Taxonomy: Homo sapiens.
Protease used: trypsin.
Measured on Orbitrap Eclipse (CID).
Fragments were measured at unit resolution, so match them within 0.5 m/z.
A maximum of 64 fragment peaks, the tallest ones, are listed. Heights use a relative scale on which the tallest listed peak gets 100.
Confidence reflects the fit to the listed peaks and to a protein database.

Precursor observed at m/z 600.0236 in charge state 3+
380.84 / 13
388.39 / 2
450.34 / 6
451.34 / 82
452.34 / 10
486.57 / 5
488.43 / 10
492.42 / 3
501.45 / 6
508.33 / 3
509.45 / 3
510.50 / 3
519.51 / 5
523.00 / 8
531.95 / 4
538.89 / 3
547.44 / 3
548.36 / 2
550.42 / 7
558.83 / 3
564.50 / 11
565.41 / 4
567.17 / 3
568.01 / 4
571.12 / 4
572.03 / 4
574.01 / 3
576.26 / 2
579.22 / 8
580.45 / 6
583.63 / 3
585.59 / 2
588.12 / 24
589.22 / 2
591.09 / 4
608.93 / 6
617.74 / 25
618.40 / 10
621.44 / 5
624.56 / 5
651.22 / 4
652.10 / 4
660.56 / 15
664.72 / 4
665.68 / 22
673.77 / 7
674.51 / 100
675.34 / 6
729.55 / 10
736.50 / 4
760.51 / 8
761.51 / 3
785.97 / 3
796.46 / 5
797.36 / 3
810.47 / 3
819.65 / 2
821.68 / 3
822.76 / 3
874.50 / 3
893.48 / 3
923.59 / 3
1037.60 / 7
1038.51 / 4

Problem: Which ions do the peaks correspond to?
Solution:
380.84	b(4)^2+
451.34	y(1)
452.34	y(1) 13C
488.43	b(6)^2+
523.00	b(7)-18^2+
547.44	y(2)-17
564.50	y(2)
565.41	y(2) 13C
617.74	b(9)^2+
621.44	y(3)
665.68	b(10)-18^2+
674.51	b(10)^2+
736.50	y(4)
760.51	b(4)
761.51	b(4) 13C
874.50	b(5)

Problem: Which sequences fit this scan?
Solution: [+304.2071]-ITLQNTSDGIK[+304.2071] (prob. 99%)